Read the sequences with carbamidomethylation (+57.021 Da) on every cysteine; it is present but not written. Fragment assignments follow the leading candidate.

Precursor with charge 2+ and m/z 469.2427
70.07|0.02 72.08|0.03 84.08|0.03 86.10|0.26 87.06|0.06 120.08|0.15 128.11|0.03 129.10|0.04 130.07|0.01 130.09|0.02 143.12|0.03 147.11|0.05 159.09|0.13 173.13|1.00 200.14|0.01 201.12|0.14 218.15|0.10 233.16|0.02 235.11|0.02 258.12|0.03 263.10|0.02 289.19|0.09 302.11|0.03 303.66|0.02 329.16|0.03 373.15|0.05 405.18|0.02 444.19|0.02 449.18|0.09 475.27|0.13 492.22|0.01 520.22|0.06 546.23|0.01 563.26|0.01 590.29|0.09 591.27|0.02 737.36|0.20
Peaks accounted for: 173.13 -> a2, 86.10 -> L/I immonium, 737.36 -> y6, 120.08 -> F immonium, 201.12 -> b2, 159.09 -> W immonium, 475.27 -> y4, 218.15 -> y2, 449.18 -> internal FDW, 289.19 -> y3, 590.29 -> y5, 520.22 -> internal FDWA, 147.11 -> y1, 373.15 -> internal DWA, 129.10 -> y1-H2O, 84.08 -> K-NH3 immonium, 258.12 -> internal WA, 302.11 -> internal DW, 329.16 -> internal WAA, 444.19 -> internal DWAA, 130.09 -> y1-NH3, 263.10 -> internal FD, 235.11 -> internal FD-CO, 200.14 -> y2-H2O
Possible peptides:
* SLFDWAAK (prob. 99%)
PTMs: none | Monoisotopic mass: 936.4705 Da | Error: +0.4 ppm | Matched intensity: 91% | Bonds covered: 6 of 7 | Stretches of unproven order: S1-L2

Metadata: Sample species: Streptococcus mutans serotype C. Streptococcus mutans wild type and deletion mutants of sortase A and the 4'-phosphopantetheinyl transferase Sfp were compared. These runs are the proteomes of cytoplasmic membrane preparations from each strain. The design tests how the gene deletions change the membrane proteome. Conditions of this sample: material: cytoplasmic membrane; medium: Terleckyj defined medium; genotype: wild type. The proteins had been digested by trypsin. Measurements were performed with Q Exactive HF as the instrument.